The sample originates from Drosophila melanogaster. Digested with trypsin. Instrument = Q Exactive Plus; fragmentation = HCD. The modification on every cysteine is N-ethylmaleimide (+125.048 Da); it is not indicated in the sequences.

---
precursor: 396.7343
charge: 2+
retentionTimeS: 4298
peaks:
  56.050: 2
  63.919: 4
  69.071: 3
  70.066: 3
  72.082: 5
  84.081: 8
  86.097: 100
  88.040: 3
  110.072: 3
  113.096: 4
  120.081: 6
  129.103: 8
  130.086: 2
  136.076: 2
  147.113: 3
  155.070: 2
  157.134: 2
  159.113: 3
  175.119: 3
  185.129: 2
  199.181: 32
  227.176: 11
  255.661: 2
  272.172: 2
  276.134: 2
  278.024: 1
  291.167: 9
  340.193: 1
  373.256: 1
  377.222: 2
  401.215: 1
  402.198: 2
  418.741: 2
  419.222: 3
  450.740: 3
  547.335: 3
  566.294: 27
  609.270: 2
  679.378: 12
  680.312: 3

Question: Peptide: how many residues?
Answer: It has 7 residues.

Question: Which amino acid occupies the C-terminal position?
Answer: Lysine [K].

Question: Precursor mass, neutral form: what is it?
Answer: Applying (m/z − 1.00728) × 2 yields 791.454 Da.

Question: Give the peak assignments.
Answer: 147.11 y1 +K, 291.17 y3 +SG, 419.22 y4 +Q, 566.29 y5 +F, 679.38 y6 +L, 340.19 y6++, 227.18 b2 +IL, 129.10 y1-H2O, 130.09 y1-NH3, 401.22 y4-H2O, 402.20 y4-NH3, 199.18 a2, 276.13 internal FQ, 84.08 imm(K-NH3), 86.10 imm(L/I), 120.08 imm(F)

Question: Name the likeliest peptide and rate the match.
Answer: ILFQSGK
Confidence: secure, 99%
Other candidates: none

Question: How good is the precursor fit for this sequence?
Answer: Error in ppm: -0.1 (calculated m/z 396.7343).

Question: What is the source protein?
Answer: Nuclear pore membrane glycoprotein 210 (Gp210, A1Z6H7), residues 1048 to 1054.

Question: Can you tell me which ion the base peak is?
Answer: You are looking at imm(L/I) at m/z 86.097, which corresponds to the immonium ion of leucine or isoleucine.